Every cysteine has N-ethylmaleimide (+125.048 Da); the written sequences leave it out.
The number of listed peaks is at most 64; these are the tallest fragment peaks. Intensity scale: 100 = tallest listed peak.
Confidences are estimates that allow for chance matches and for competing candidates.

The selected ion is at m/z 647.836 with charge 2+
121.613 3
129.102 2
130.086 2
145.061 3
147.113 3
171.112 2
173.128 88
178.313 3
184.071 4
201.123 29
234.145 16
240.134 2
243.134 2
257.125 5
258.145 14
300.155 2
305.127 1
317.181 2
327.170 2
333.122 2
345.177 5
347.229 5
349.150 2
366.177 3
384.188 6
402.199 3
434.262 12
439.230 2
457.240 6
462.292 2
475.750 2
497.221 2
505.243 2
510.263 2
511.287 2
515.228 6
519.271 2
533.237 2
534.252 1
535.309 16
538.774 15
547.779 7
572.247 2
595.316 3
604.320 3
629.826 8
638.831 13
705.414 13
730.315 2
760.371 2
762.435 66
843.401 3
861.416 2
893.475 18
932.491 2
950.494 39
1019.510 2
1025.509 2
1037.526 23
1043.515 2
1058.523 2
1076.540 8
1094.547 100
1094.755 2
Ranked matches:
* SLGSGMGGITSISK [high]
Modifications: none; Calculated monoisotopic mass: 1293.6599 Da; Intensity explained: 91%; Backbone bonds with an ion: 12 of 13; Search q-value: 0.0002; Peptide ends: one end was not made by the enzyme; Order not fixed by the main ion series: G8-I9
Fragment matches: y(1)-H2O (129.10), y(1)-NH3 (130.09), int(GS) (145.06), y(1) (147.11), int(LG) (171.11), a(2) (173.13), b(2) (201.12), y(2) (234.15), b(3)-H2O (240.13), b(3) (258.15), a(4) (317.18), b(4)-H2O (327.17), int(GSGM) (333.12), b(4) (345.18), y(3) (347.23), b(5)-H2O (384.19), b(5) (402.20), y(4) (434.26), y(10)²⁺ (475.75), a(6) (505.24), y(11)-H2O²⁺ (510.26), b(6)-H2O (515.23), y(11)²⁺ (519.27), b(6) (533.24), y(5) (535.31), y(12)-H2O²⁺ (538.77), y(12)²⁺ (547.78), b(7)-H2O (572.25), y(13)-H2O²⁺ (595.32), y(13)²⁺ (604.32), parent-H2O²⁺ (638.83), y(7) (705.41), b(9) (760.37), y(8) (762.44), b(10)-H2O (843.40), b(10) (861.42), y(9) (893.48), y(10)-H2O (932.49), y(10) (950.49), y(11)-H2O (1019.51), y(11) (1037.53), b(12)-H2O (1043.52), y(12)-H2O (1076.54), y(12) (1094.55)

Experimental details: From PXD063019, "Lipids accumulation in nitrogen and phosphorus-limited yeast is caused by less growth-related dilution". The study covers Yarrowia lipolytica and Rhodotorula toruloides. Experimental condition: strain: IFO0880; material: cells; method: label-free data-dependent acquisition, Orbitrap Fusion Lumos. Enzymatic digestion was performed using trypsin. Fragmented using HCD.